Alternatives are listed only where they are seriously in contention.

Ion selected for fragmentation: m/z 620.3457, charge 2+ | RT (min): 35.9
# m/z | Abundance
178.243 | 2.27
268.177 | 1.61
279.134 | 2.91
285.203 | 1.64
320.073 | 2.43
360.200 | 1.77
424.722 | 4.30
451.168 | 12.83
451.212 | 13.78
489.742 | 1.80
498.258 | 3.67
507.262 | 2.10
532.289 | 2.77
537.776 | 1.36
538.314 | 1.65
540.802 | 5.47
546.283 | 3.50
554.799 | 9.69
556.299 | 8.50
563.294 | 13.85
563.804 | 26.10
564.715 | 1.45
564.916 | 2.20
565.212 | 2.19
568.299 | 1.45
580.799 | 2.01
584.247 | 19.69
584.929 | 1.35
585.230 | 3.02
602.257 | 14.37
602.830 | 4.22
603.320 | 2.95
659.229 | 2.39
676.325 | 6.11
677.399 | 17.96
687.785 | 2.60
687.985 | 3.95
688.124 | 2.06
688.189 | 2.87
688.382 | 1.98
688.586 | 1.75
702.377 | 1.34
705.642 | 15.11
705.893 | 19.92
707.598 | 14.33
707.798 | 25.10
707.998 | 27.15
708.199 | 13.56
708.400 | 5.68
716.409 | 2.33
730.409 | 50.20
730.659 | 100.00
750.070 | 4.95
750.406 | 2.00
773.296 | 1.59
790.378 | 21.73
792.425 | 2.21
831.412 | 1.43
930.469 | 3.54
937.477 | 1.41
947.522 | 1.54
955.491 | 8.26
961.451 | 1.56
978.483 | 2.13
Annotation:
| m/z | ion |
|---|---|
| 677.399 | y(5) |
| 792.425 | y(6) |
| 955.491 | y(7) |
| 556.299 | y(8)²⁺ |
| 285.203 | b(2) |
| 563.294 | b(4) |
| 360.200 | b(5)²⁺ |
| 424.722 | b(6)²⁺ |
| 498.258 | b(7)²⁺ |
| 554.799 | b(8)²⁺ |
| 937.477 | y(7)-H2O |
| 268.177 | b(2)-NH3 |
| 831.412 | b(6)-NH3 |
| 978.483 | b(7)-NH3 |
| 489.742 | b(7)-NH3²⁺ |
| 546.283 | b(8)-NH3²⁺ |
Likeliest peptide: KRYDREFLL (very strong, 99%)
Calculated mass: 1238.6772 Da
Precursor mass error: -0.2 ppm
Intensity explained: 15%
Order not fixed by the main ion series: none

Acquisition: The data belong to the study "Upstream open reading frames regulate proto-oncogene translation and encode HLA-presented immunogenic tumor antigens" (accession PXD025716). The biological source of the sample is Homo sapiens. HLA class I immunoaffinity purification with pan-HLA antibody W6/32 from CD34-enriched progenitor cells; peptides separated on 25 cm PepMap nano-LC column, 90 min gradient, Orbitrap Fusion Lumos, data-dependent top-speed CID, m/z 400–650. Conditions of this sample: material: CD34-enriched hematopoietic progenitor cells from mobilized blood; clinical group: benign (no hematological malignancy); extract: HLA class I peptides (W6/32 immunoaffinity); method: nano-LC-MS/MS, Orbitrap Fusion Lumos, CID, positive. No enzymatic digestion preceded the measurement of these peptides. Fragmentation method: CID.